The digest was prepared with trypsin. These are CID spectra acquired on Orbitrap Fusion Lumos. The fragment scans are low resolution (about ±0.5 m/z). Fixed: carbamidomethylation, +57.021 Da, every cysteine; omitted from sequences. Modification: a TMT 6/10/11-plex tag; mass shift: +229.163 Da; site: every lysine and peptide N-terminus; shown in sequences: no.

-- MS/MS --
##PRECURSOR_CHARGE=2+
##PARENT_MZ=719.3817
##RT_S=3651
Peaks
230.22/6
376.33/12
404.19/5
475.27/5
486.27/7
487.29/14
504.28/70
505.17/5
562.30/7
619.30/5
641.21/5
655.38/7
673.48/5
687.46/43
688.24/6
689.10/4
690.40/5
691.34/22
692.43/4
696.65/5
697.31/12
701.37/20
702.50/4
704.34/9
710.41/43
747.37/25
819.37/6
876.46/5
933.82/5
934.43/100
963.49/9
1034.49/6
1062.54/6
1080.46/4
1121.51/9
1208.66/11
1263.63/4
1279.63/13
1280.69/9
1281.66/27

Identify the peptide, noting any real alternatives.
SSASEGADQK
Match confidence: near certain

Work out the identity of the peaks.
y1 or a2 (376.33), b2 (404.19), b3 (475.27), y2-H2O (486.27), y2-NH3 (487.29), y2 (504.28), y2 13C (505.17), b4 (562.30), y3 (619.30), y4 (690.40), b5 (691.34), b5 13C (692.43), precursor-H2O²⁺ (710.41), y5 (747.37), b7 (819.37), y6 (876.46), b8 (934.43), y7 (963.49), b9 (1062.54), y9 (1121.51)

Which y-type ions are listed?
y2, y3, y4, y5, y6, y7 and y9.

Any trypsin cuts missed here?
Missed cleavages: none.